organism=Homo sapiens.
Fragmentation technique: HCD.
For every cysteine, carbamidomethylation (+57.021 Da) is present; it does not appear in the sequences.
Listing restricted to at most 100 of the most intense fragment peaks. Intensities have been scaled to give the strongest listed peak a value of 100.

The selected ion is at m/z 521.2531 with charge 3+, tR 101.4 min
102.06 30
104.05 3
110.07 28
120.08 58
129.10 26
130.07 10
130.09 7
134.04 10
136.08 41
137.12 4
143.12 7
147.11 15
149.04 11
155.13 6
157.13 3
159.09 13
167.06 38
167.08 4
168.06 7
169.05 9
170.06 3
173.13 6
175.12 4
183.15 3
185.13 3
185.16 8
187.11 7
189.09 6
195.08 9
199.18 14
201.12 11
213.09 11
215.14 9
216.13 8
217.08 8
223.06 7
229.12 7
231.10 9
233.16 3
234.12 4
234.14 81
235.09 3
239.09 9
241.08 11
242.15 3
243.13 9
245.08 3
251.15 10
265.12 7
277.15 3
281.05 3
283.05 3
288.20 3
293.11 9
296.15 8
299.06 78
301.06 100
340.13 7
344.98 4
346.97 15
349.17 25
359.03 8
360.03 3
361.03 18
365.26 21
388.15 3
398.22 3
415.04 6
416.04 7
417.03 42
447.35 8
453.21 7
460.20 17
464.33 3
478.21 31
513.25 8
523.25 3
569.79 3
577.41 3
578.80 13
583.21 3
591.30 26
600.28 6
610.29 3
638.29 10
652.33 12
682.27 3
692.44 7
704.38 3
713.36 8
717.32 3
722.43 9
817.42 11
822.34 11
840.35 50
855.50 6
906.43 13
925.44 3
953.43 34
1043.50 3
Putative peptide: EEFLHSDLLEDSK
Confidence: 0.99
Elemental formula: C68H104N16O26
Error: +4.3 ppm
Cleavages seen: 10 of 12
Precursor neutral mass: 1560.737 Da
Order not shown by the fragments: S6-D7
Labelled peaks: y2 = 234.14; imm(F) = 120.08; b7-H2O = 840.35; b8-H2O = 953.43; y4 = 478.21; a1 = 102.06; imm(H) = 110.07; y5 = 591.30; y1-H2O = 129.10; y3 = 349.17; y4-H2O = 460.20; y1 = 147.11; y8 = 906.43; y10++ = 578.80; y11++ = 652.33; b2-H2O = 241.08; b5-H2O = 638.29; a2 = 231.10; y9-H2O++ = 513.25; y2-H2O = 216.13; y5++ = 296.15; int. LHSD = 453.21; int. HSD = 340.13; y1-NH3 = 130.09; y10-H2O++ = 569.79; y9 = 1043.50; y6 = 704.38; int. FLH = 398.22; b3-H2O = 388.15